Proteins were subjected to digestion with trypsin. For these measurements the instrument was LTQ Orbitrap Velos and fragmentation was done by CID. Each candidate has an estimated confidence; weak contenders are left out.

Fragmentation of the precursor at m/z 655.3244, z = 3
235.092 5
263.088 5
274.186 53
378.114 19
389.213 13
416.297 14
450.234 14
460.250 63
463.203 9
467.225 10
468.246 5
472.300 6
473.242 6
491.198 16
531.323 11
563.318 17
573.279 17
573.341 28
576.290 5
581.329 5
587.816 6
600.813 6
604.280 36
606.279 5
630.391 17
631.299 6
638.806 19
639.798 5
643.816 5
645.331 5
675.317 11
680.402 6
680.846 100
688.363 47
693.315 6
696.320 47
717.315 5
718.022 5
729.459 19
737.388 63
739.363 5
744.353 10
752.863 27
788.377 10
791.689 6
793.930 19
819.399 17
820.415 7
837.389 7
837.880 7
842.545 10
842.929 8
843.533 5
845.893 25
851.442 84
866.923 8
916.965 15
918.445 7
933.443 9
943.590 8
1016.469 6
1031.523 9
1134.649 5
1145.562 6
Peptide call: MMDLLADKLNMDIADVR, 99%
Modified residues: none; Chemical formula: C82H142N22O27S3; Error: -3.2 ppm; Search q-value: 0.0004; Observed mass: 1962.951 Da
Peak labels:
235.092 5 a2
263.088 5 b2
274.186 53 y2
378.114 19 b3
389.213 13 y3
416.297 14 ?
450.234 14 ?
460.250 63 y4
463.203 9 a4
467.225 10 y8(2+)
468.246 5 ?
472.300 6 ?
473.242 6 int MDLL
491.198 16 b4
531.323 11 ?
563.318 17 ?
573.279 17 ?
573.341 28 ?
576.290 5 a5
581.329 5 ?
587.816 6 y10(2+)
600.813 6 ?
604.280 36 b5
606.279 5 ?
630.391 17 ?
631.299 6 ?
638.806 19 b11(2+)
639.798 5 ?
643.816 5 ?
645.331 5 y11(2+)
675.317 11 b6
680.402 6 ?
680.846 100 y12(2+)
688.363 47 y6
693.315 6 ?
696.320 47 b12(2+)
717.315 5 ?
718.022 5 ?
729.459 19 ?
737.388 63 y13(2+)
739.363 5 ?
744.353 10 b13-17(2+)
752.863 27 b13(2+)
788.377 10 b14(2+)
791.689 6 ?
793.930 19 y14(2+)
819.399 17 y7
820.415 7 ?
837.389 7 ?
837.880 7 ?
842.545 10 ?
842.929 8 y15-17(2+)
843.533 5 ?
845.893 25 b15(2+)
851.442 84 y15(2+)
866.923 8 ?
916.965 15 y16(2+)
918.445 7 b8
933.443 9 y8
943.590 8 ?
1016.469 6 ?
1031.523 9 b9
1134.649 5 ?
1145.562 6 b10